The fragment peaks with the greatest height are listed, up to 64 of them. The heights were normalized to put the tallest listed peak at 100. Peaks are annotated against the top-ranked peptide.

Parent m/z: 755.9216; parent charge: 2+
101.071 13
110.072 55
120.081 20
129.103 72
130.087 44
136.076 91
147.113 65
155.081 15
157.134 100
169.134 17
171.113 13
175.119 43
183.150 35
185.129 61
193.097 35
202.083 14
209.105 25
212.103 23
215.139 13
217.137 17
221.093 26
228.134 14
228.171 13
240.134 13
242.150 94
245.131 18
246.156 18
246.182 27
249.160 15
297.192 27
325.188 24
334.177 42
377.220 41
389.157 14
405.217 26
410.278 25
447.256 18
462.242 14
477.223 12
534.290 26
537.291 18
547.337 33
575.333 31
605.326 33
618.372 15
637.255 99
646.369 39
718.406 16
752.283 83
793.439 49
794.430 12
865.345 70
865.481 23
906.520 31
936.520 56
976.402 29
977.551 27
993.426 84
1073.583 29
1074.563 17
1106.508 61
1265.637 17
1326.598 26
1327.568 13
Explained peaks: 147.113 = y1 +K; 246.182 = y2 +V; 447.256 = y4 +SN; 534.290 = y5 +S; 605.326 = y6 +A; 718.406 = y7 +I; 865.481 = y8 +F; 936.520 = y9 +A; 1073.583 = y10 +H; 537.291 = y10^2; 171.113 = b2 +LG; 228.134 = b3 +G; 325.188 = b4 +P; 575.333 = b6 +IH; 646.369 = b7 +A; 793.439 = b8 +F; 906.520 = b9 +I; 977.551 = b10 +A; 129.103 = y1-H2O; 130.087 = y1-NH3; 228.171 = y2-H2O; 297.192 = a4; 547.337 = a6; 618.372 = a7; 212.103 = int GGP; 110.072 = Imm-H; 120.081 = Imm-F
Peptide matches: {"LGGPIHAFIASSNVK": "99%"}
Modifications: none | Bonds covered: 12 of 14 | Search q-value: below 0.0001 | Protein match: Probable electron transfer flavoprotein subunit alpha (NCU08004, Q7RVY2) | Protein positions: 61-75 | Observed mass: 1509.829 Da | Order not shown by the fragments: L1-G2, S12-N13

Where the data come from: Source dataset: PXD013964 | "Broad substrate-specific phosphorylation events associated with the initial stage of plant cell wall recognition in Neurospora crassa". The sample originates from Neurospora crassa. Conditions of this sample: strain: FGSC 2489; genotype: wild type; medium: Vogel's salts, pre-grown on 2% sucrose; treatment: cellobiose; dose: 0.5%; time: 2 minute. Protease: trypsin. The measurements were made on Q Exactive.